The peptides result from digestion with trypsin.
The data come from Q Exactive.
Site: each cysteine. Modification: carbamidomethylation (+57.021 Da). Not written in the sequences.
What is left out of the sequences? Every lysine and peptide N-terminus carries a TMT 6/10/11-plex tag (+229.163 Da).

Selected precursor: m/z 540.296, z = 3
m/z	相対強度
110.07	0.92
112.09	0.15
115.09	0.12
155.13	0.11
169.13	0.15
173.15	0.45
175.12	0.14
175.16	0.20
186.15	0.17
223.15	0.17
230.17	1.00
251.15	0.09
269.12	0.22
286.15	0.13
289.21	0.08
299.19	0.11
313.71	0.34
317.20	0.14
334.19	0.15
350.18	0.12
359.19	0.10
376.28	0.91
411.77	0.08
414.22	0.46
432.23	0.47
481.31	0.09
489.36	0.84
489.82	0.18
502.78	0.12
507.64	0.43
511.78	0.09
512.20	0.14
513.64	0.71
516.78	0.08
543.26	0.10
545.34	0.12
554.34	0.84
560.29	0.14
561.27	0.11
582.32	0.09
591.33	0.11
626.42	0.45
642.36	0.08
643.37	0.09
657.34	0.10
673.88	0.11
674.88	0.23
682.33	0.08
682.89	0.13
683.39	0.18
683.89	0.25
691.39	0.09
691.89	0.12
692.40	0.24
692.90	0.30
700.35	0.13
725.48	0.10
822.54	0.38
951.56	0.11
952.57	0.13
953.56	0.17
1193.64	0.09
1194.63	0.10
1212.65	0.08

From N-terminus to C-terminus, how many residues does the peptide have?
Residue count: 9.

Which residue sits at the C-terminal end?
It is lysine (K).

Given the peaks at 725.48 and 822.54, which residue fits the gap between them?
The match is proline (P): gap 97.06, residue mass 97.05.

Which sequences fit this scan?
S[Phospho]DERPVHIK
Confidence in the match: near certain, 99%

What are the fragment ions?
376.28: y1 +K, 489.36: y2 +I, 626.42: y3 +H, 313.71: y3++, 725.48: y4 +V, 822.54: y5 +P, 411.77: y5++, 489.82: y6++ +R, 554.34: y7++ +E, 512.20: b2 +S[Phospho]D, 481.31: y6-NH3++, 545.34: y7-H2O++, 414.22: b2-H3PO4, 543.26: b3-H3PO4, 350.18: b4-H3PO4++, 516.78: b7-H3PO4++, 507.64: parent-H3PO4+++, 223.15: internal-HI-CO, 251.15: internal-HI, 286.15: internal-ER, 334.19: internal-PVH, 110.07: imm H, 112.09: imm R-NH3, 230.17: whole tag